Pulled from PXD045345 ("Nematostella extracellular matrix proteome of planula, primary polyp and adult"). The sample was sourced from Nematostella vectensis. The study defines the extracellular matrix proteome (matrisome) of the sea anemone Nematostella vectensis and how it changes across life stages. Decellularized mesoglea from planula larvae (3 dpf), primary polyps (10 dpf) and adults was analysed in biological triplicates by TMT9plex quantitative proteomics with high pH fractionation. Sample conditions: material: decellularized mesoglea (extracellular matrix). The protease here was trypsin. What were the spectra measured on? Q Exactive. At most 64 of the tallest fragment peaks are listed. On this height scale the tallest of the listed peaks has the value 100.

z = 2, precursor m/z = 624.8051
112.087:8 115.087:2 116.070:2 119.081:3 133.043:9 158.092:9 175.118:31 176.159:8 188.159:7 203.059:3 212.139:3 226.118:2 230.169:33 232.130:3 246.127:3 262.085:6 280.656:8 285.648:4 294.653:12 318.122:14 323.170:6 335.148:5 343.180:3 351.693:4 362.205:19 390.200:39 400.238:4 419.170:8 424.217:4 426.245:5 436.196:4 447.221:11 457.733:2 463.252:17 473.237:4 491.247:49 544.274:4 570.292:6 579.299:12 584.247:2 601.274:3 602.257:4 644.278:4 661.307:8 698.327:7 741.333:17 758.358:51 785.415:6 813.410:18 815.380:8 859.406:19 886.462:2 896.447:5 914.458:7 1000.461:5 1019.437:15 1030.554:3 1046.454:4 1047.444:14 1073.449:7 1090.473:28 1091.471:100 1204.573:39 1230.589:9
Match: (+229.16)-C(+57.02)TPPQTC(+57.02)R - very high, 99%
Chemical formula: C47[13C]4H86N15[15N]O16S2
Calculated monoisotopic mass: 1247.5954 Da
Precursor error: +0.2 ppm
Intensity explained: 54%
Bond coverage: 6 of 7
From protein: Kazal-like domain-containing protein (NEMVEDRAFT_v1g205537, A7S1Y8)
Location: 391-398
Order not fixed by the main ion series: P4-Q5
Marked peaks: 758.358 (y6), 491.247 (b2), 390.200 (b1), 230.169 (whole tag), 175.118 (y1), 859.406 (y7), 362.205 (a1), 813.410 (b5), 741.333 (y6-NH3), 463.252 (a2), 318.122 (y2-NH3), 133.043 (immonium C(cam)), 158.092 (y1-NH3), 661.307 (y5), 112.087 (immonium R-NH3), 419.170 (y3-NH3), 914.458 (b6), 262.085 (int. TC(+57.02)), 570.292 (b3-H2O), 785.415 (a5), 323.170 (int. PPQ), 896.447 (b6-H2O), 335.148 (y2), 436.196 (y3), 473.237 (b2-H2O), 424.217 (int. TPPQ), 644.278 (y5-NH3), 226.118 (int. PQ), 886.462 (a6), 584.247 (int. PPQTC(+57.02))